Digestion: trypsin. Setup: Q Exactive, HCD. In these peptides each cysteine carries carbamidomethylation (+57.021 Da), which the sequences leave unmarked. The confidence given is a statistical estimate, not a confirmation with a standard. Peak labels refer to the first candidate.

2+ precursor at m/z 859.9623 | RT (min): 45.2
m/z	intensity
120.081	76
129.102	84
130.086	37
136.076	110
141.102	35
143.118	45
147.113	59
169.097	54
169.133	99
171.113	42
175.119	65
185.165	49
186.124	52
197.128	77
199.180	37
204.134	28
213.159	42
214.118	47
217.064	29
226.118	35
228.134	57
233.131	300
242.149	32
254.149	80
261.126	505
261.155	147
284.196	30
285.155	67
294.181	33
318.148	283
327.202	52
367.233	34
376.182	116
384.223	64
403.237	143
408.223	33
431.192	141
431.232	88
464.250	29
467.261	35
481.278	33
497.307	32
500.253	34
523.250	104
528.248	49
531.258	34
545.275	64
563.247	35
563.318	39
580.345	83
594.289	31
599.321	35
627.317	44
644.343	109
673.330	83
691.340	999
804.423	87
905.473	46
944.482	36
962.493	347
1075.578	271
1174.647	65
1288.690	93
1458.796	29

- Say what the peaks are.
  147.113  y1
204.134  y2
261.155  y3
376.182  y4
523.250  y5
594.289  y6
691.340  y7
804.423  y8
905.473  y9
962.493  y10
1075.578  y11
1174.647  y12
1288.690  y13
1458.796  y15
261.126  b2
318.148  b3
431.232  b4
545.275  b5
644.343  b6
129.102  y1-H2O
130.086  y1-NH3
186.124  y2-H2O
673.330  y7-H2O
944.482  y10-H2O
197.128  b2-CH4SO
254.149  b3-CH4SO
367.233  b4-CH4SO
481.278  b5-CH4SO
528.248  b5-NH3
580.345  b6-CH4SO
627.317  b6-NH3
233.131  a2
403.237  a4
141.102  int(PA-CO)
143.118  int(LG-CO)
169.097  int(PA)
171.113  int(LG)
185.165  int(VI-CO)
213.159  int(VI)
214.118  int(NV)
228.134  int(IN)
284.196  int(LGI)
285.155  int(GIN)
327.202  int(INV)
384.223  int(GINV)
431.192  int(PAFD)
120.081  imm(F)

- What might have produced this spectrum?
  M(ox)LGINVIGTIPAFDGGK
Match probability: 99%

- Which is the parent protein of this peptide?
  non-specific protein-tyrosine kinase (Cthe_1363, A3DF66, Acetivibrio thermocellus), residues 210 to 226.